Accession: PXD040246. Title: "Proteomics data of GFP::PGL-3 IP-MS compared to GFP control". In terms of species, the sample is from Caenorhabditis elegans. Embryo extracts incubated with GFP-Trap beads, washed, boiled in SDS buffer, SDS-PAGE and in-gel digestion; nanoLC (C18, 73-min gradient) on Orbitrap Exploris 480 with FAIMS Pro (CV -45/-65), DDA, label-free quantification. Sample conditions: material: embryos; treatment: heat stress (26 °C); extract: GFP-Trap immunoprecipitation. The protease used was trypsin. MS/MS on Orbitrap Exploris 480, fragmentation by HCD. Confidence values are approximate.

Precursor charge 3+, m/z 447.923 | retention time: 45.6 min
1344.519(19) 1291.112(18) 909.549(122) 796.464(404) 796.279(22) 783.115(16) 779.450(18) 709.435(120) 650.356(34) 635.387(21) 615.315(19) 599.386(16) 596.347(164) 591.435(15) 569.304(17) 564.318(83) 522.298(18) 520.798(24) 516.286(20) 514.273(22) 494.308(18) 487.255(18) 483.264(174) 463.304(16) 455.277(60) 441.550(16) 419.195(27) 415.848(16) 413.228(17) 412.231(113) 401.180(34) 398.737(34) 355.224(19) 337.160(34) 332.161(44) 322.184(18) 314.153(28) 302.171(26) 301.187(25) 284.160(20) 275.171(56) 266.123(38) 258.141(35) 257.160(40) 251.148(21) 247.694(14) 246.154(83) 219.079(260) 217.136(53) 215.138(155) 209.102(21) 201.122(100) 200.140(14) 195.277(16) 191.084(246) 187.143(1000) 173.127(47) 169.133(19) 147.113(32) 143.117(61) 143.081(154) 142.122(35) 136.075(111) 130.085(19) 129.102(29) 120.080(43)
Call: TLSMISLIAHQK
ID confidence: confident
Close rivals: -
Elemental formula: C59H104N16O17S; Monoisotopic mass: 1340.7486 Da; Intensity explained: 78%; Cleavages seen: 10 of 11; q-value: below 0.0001; From protein: Transcription termination factor 2 (CELE_F54E12.2, G5EEW5); Species: Caenorhabditis elegans; Precursor neutral mass: 1340.747 Da; Order taken from the database: T1-L2
Annotation:
147.113 → y1
275.171 → y2
412.231 → y3
483.264 → y4
596.347 → y5
709.435 → y6
355.224 → y6^2
796.464 → y7
398.737 → y7^2
909.549 → y8
455.277 → y8^2
520.798 → y9^2
564.318 → y10^2
215.138 → b2
302.171 → b3
129.102 → y1-H2O
130.085 → y1-NH3
257.160 → y2-H2O
258.141 → y2-NH3
779.450 → y7-NH3
284.160 → b3-H2O
615.315 → b6-H2O
187.143 → a2
173.127 → int LS-CO
191.084 → int SM-CO
201.122 → int LS
209.102 → int AH
219.079 → int SM
266.123 → int HQ
314.153 → int LSM-H2O
332.161 → int LSM
337.160 → int AHQ
419.195 → int SMIS